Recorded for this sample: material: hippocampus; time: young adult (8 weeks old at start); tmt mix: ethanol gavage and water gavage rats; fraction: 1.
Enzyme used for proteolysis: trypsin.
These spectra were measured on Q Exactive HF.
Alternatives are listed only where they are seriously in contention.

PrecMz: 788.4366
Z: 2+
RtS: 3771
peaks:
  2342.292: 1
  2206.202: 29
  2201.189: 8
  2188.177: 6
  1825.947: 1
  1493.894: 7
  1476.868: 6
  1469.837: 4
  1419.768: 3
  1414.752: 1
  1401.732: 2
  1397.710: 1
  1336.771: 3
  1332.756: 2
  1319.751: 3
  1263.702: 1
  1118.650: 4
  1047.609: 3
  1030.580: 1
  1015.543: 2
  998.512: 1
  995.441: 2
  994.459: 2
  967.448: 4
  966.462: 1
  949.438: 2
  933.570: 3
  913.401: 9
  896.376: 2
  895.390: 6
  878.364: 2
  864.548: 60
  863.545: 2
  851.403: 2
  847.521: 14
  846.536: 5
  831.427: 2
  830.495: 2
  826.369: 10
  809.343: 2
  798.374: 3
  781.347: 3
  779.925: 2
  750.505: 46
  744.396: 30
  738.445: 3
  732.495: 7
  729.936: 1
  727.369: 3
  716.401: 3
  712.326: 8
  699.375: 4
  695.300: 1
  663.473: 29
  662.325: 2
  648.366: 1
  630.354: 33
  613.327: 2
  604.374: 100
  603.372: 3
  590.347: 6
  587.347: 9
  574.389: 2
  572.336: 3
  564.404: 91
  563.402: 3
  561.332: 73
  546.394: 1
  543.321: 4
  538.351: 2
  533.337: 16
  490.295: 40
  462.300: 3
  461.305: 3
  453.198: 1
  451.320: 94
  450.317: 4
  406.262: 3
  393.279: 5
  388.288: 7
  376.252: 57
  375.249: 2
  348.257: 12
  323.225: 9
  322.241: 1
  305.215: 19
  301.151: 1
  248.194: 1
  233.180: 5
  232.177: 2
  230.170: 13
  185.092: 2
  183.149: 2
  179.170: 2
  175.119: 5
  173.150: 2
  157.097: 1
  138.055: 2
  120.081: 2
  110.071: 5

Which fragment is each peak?
- y1+, 451.320
- y2+, 564.404
- y3+, 663.473
- y4+, 750.505
- y5+, 864.548
- y6+, 1015.543
- b1+, 376.252
- b2+, 490.295
- b3+, 561.332
- b4+, 712.326
- b5+, 826.369
- b6+, 913.401
- y2-H2O+, 546.394
- y4-H2O+, 732.495
- y5-H2O+, 846.536
- y5-NH3+, 847.521
- y6-NH3+, 998.512
- b3-H2O+, 543.321
- b4-NH3+, 695.300
- b5-NH3+, 809.343
- b6-H2O+, 895.390
- b6-NH3+, 896.376
- b7-H2O+, 994.459
- b7-NH3+, 995.441
- a1+, 348.257
- a2+, 462.300
- a3+, 533.337
- a5+, 798.374
- prec-NH3++, 779.925
- internal NSV, 301.151
- tag ion, 305.215

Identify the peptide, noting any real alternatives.
[TMTpro]-ANAC[Trioxidation]NSVIK[TMTpro]
P(correct): 0.90

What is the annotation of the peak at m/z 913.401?
Identity of m/z 913.401: b6+ - the first 6 residues (ANACNS), charge 1+.

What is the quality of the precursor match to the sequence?
From the calculated m/z, 788.4364, an error of +0.2 ppm follows.